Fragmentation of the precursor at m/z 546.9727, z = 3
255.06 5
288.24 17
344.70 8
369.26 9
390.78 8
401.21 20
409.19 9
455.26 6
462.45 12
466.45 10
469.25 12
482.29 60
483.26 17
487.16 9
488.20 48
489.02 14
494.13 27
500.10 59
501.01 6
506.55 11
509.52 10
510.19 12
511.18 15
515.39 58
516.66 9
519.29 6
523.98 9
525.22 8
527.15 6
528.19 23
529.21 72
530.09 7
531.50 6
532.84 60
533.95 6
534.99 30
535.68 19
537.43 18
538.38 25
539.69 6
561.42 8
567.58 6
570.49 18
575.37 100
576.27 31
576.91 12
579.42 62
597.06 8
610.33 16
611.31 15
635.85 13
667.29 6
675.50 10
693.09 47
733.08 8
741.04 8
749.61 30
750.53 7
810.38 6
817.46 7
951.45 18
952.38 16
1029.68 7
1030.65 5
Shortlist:
  (ac)-VINIQPDEISSIIR, near certain, 99%
Precursor mass error: -1.6 ppm
Matched intensity: 53%
Bonds covered: 12 of 13
Fragment ions:
- 255.06: b2
- 288.24: y2
- 344.70: y6^2
- 369.26: b3
- 401.21: y3
- 409.19: y7^2
- 482.29: b4
- 483.26: b4 isotope
- 488.20: y4
- 489.02: y4 isotope
- 515.39: y9^2
- 523.98: b9-18^2
- 532.84: b9^2
- 575.37: y5
- 579.42: y10^2
- 610.33: b5
- 635.85: y11^2
- 667.29: b12-18^2
- 693.09: y12^2
- 733.08: b13^2
- 749.61: y13^2
- 817.46: y7
- 951.45: b8
- 1029.68: y9
- 1030.65: y9 isotope

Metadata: The sample comes from Ceratopteris richardii. Sample details: run type: fraction series; material: frond extract; extract: native extract, size exclusion chromatography. Digestion enzyme: trypsin. Run on Orbitrap Fusion. Fragments were measured at unit resolution, so match them within 0.5 m/z.